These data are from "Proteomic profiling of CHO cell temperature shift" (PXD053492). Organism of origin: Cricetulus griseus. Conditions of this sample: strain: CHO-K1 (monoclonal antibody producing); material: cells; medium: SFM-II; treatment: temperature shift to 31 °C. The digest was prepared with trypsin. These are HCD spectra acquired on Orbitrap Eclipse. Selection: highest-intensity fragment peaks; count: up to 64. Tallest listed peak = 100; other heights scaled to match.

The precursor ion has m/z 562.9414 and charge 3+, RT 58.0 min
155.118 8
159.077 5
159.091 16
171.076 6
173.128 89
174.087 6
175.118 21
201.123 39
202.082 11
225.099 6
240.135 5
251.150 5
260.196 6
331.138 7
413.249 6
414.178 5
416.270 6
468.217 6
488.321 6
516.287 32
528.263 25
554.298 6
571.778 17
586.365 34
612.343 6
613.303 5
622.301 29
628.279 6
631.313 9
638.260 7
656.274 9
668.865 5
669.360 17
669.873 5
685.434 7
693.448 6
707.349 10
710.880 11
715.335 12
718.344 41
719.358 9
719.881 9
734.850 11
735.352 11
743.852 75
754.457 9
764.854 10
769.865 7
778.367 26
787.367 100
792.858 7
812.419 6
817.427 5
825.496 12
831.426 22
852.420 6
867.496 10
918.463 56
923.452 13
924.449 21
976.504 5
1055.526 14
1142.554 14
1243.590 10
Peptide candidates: {"LSGWTSHSISDGNGLR": "very high, 99%"}
Calculated monoisotopic mass: 1685.8121 Da
Precursor mass error: -5.8 ppm
Bond coverage: 12 of 15
Termini: one end was not made by the enzyme
Order taken from the database: G12-L15
Peak labels:
- y(1), 175.118
- y(5), 516.287
- y(6), 631.313
- y(7), 718.344
- y(8), 831.426
- y(9), 918.463
- y(10), 1055.526
- y(10)++, 528.263
- y(11), 1142.554
- y(11)++, 571.778
- y(12), 1243.590
- y(12)++, 622.301
- y(13)++, 715.335
- y(14)++, 743.852
- y(15)++, 787.367
- b(2), 201.123
- y(6)-H2O, 613.303
- y(14)-H2O++, 734.850
- y(15)-H2O++, 778.367
- b(3)-H2O, 240.135
- a(2), 173.128
- int(SH), 225.099
- int(SGW), 331.138
- W immonium, 159.091
- y(14)-H2O++ M+1, 735.352